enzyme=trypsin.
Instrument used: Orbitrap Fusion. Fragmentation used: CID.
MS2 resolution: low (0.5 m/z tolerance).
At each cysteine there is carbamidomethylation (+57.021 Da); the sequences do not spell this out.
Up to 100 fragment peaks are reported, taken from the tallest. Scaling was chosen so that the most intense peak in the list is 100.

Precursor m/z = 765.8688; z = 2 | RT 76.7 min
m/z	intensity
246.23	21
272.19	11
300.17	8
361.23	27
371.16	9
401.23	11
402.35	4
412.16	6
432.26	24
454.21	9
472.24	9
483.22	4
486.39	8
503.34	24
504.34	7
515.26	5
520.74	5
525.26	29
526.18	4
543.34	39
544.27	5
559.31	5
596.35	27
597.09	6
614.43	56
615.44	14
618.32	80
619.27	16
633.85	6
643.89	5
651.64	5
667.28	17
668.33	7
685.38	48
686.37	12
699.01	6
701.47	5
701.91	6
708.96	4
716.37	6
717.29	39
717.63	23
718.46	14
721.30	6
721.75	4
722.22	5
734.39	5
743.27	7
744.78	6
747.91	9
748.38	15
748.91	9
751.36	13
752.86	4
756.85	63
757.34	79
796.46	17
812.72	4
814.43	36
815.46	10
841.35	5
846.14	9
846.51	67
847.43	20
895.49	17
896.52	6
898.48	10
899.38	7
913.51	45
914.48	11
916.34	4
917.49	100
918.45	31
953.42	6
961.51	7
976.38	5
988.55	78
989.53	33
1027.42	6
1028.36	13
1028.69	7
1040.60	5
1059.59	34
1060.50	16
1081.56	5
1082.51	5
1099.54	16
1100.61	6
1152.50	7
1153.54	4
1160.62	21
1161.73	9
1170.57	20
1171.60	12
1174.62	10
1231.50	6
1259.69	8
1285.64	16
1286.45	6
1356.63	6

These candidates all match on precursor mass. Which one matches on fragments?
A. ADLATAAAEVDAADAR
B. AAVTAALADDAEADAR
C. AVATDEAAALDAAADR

Option: A; peptide: ADLATAAAEVDAADAR. The matched b and y ions number 25 for A, 9 for B and 10 for C.

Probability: 0.99
Matched peaks:
- y9, 917.49
- y6, 618.32
- precursor-H2O++, 757.34
- y10, 988.55
- y8, 846.51
- b7, 614.43
- b8, 685.38
- b10, 913.51
- b6, 543.34
- y7, 717.29
- b9, 814.43
- y11, 1059.59
- y10 13C, 989.53
- y9 13C, 918.45
- b6-H2O, 525.26
- y3, 361.23
- b7-H2O, 596.35
- y5, 503.34
- y4, 432.26
- y12, 1160.62
- y2, 246.23
- y8 13C, 847.43
- b13, 1170.57
- b9-H2O, 796.46
- b10-H2O, 895.49
- b12, 1099.54
- b14, 1285.64
- y11 13C, 1060.50
- y6 13C, 619.27
- b7 13C, 615.44
- b8 13C, 686.37
- b13 13C, 1171.60
- a3, 272.19
- b10 13C, 914.48
- b9 13C, 815.46
- b5-H2O, 454.21
- b4, 371.16
- y12 13C, 1161.73
- b5, 472.24
- b3, 300.17
- y5 13C, 504.34
- b11, 1028.69
- b12 13C, 1100.61
- b10-H2O 13C, 896.52
- b14 13C, 1286.45
- b15, 1356.63
- b12-H2O, 1081.56
- a6, 515.26
- b6 13C, 544.27
- b6-H2O 13C, 526.18